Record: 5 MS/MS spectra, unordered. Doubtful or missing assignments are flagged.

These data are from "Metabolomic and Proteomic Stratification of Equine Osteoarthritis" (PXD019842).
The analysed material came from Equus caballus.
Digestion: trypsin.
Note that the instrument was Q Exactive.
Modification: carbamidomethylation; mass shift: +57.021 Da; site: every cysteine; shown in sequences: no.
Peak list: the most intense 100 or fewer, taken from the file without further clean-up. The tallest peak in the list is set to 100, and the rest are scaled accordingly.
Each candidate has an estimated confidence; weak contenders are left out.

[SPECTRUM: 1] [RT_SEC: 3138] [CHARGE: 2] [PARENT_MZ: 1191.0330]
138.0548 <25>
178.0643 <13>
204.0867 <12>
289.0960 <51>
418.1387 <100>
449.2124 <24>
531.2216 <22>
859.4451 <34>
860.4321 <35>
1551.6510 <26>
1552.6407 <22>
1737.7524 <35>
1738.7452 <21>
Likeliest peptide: CQEILSVDCSTN(+0.98)NPSQMQLR
ID confidence: 25%
Also possible: CQEILSVDCSTNNPSQMQ(+0.98)LR (prob. 20%); CQEILSVDCSTNNPSQ(+0.98)MQLR (prob. 20%); CQEILSVDCSTNN(+0.98)PSQMQLR (prob. 20%)
These differ only in where the modification sits.
Protein match: Clusterin (CLU, Q29482)
Position in protein: 305-324
Taxon: Equus caballus
Interpreted peaks for the first candidate: 859.4451 [y7]; 1551.6510 [y13]; 1737.7524 [y15 +SV]; 289.0960 [b2 +CQ]; 418.1387 [b3 +E]; 531.2216 [b4 +I]; 1738.7452 [y15 isotope]

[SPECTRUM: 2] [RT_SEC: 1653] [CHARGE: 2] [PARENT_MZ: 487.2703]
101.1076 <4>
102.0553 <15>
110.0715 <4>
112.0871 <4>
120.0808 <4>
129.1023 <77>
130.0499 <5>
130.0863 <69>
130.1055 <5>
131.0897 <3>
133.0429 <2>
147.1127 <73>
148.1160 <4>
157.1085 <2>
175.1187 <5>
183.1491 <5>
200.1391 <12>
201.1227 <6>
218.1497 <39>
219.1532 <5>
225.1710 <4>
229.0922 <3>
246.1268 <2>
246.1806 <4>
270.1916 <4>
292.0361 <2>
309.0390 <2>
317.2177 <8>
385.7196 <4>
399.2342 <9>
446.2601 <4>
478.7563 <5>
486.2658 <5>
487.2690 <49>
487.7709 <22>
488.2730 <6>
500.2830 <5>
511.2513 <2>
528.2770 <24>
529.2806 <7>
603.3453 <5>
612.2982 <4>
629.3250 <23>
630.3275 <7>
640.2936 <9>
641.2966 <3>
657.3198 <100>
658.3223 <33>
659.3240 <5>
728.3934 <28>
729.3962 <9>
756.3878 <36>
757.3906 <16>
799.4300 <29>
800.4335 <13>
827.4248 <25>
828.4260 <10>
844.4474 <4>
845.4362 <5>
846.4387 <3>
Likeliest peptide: KEAAQEAVK
ID confidence: 90%
Also possible: RIEEEVAK (prob. 5%)
The fragments do not clearly separate these candidates.
Backbone bonds with an ion: 5 of 8
Order not fixed by the main ion series: E2-Q5
Interpreted peaks for the first candidate: 147.1127 [y1 +K]; 246.1806 [y2 +V]; 317.2177 [y3 +A]; 446.2601 [y4 +E]; 845.4362 [y8]; 528.2770 [b5]; 657.3198 [b6 +E]; 827.4248 [b8 +AV]; 129.1023 [y1-H2O]; 130.0863 [y1-NH3]; 511.2513 [b5-NH3]; 640.2936 [b6-NH3]; 101.1076 [a1]; 500.2830 [a5]; 629.3250 [a6]; 799.4300 [a8]; 478.7563 [precursor-NH3++]; 487.2690 [precursor++]; 102.0553 [immonium E]; 130.1055 [y1-H2O isotope]; 131.0897 [y1-NH3 isotope]; 148.1160 [y1 isotope]; 487.7709 [precursor++ isotope]; 488.2730 [precursor++ 2nd isotope]; 529.2806 [b5 isotope]; 630.3275 [a6 isotope]; 641.2966 [b6-NH3 isotope]; 658.3223 [b6 isotope]; 659.3240 [b6 2nd isotope]; 800.4335 [a8 isotope]; 828.4260 [b8 isotope]; 846.4387 [y8 isotope]

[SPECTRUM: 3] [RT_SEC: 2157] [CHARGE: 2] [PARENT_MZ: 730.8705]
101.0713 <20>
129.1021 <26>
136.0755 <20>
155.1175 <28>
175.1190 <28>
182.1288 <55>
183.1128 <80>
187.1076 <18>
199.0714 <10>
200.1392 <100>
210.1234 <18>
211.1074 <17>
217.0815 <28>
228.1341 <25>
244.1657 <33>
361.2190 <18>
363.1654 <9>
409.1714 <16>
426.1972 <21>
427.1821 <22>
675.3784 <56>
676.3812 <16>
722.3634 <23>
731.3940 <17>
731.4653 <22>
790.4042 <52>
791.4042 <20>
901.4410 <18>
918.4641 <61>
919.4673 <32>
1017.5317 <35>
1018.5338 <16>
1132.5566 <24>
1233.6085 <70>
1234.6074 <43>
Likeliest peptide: QVTDVQDNSISVR
ID confidence: 99%
Also possible: -
Backbone bonds with an ion: 8 of 12
Protein match: Fibronectin (FN1, Q28377)
Position in protein: 1640-1652
Taxon: Equus caballus
Order not fixed by the main ion series: Q1-V2, N8-I10, S11-V12
Interpreted peaks: 175.1190 [y1 +R]; 361.2190 [y3 +SV]; 675.3784 [y6 +NSI]; 790.4042 [y7 +D]; 918.4641 [y8 +Q]; 1017.5317 [y9 +V]; 1132.5566 [y10 +D]; 1233.6085 [y11 +T]; 228.1341 [b2 +QV]; 901.4410 [y8-NH3]; 210.1234 [b2-H2O]; 211.1074 [b2-NH3]; 426.1972 [b4-H2O]; 427.1821 [b4-NH3]; 101.0713 [a1]; 200.1392 [a2]; 722.3634 [precursor-NH3++]; 187.1076 [internal-SV]; 199.0714 [internal-TD-H2O]; 217.0815 [internal-TD]; 676.3812 [y6 isotope]; 791.4042 [y7 isotope]; 919.4673 [y8 isotope]; 1018.5338 [y9 isotope]; 1234.6074 [y11 isotope]

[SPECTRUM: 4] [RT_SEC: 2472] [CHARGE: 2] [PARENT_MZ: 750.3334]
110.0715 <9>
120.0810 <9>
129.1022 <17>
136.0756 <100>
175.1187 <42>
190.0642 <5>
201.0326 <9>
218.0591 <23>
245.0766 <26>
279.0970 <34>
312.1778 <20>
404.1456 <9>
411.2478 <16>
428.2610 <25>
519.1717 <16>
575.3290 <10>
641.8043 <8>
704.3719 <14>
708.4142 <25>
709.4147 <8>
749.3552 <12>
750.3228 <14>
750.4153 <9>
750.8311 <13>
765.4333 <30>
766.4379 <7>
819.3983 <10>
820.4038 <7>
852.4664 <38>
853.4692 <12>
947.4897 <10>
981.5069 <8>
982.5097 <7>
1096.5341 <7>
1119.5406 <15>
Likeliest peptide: GCYGDKDEFPGVR
ID confidence: 99%
Also possible: -
Backbone bonds with an ion: 8 of 12
Protein match: Aggrecan core protein (ACAN, F7C3C6)
Position in protein: 219-231
Taxon: Equus caballus
Order not fixed by the main ion series: G1-C2, G4-D5, P10-V12
Interpreted peaks: 175.1187 [y1 +R]; 428.2610 [y4 +PGV]; 575.3290 [y5 +F]; 704.3719 [y6 +E]; 819.3983 [y7 +D]; 947.4897 [y8 +K]; 1119.5406 [y10 +GD]; 641.8043 [y11++ +Y]; 218.0591 [b2 +GC]; 190.0642 [a2]; 245.0766 [internal-DE]; 120.0810 [immonium F]; 136.0756 [immonium Y]; 820.4038 [y7 isotope]

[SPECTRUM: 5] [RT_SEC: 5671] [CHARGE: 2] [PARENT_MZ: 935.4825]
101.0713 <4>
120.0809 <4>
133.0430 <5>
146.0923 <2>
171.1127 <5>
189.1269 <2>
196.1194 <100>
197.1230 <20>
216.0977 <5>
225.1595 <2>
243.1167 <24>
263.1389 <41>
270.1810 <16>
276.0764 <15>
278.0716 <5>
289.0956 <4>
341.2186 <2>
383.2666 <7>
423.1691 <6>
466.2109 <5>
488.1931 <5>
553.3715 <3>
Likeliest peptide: GLVLVAFSQYLQQCPF
ID confidence: 90%
Also possible: -
Backbone bonds with an ion: 6 of 15
Protein match: Albumin (ALB, P35747)
Position in protein: 45-60
Taxon: Equus caballus
Order not fixed by the main ion series: G1-L2, V5-A6, F7-Q13, P15-F16
Interpreted peaks: 263.1389 [y2 +PF]; 423.1691 [y3 +C]; 171.1127 [b2 +GL]; 270.1810 [b3 +V]; 383.2666 [b4 +L]; 553.3715 [b6 +VA]; 101.0713 [immonium Q]; 120.0809 [immonium F]; 133.0430 [immonium C(cam)]